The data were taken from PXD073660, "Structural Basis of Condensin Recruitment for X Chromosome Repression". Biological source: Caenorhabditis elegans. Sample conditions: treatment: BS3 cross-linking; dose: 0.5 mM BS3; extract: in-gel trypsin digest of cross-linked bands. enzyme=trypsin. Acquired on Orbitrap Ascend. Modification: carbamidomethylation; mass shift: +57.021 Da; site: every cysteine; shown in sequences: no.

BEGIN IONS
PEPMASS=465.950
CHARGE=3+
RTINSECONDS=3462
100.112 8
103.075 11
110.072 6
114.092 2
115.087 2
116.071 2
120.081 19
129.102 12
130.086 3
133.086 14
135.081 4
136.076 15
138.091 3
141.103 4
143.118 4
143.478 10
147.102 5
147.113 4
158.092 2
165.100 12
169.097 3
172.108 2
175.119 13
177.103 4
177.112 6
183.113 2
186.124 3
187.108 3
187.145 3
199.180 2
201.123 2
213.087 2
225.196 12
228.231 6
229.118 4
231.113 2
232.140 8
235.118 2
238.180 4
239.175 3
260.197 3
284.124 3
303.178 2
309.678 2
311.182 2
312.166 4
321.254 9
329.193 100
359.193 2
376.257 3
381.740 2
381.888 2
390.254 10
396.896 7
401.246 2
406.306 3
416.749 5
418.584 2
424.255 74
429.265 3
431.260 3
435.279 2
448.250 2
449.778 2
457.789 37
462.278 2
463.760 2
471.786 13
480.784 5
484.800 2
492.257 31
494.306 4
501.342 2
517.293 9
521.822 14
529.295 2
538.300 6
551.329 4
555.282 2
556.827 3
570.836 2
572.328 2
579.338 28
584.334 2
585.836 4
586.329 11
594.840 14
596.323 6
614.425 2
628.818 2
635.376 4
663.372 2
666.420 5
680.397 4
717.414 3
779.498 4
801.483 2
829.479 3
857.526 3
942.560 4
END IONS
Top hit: no confident match
Precursor neutral mass: 1394.828 Da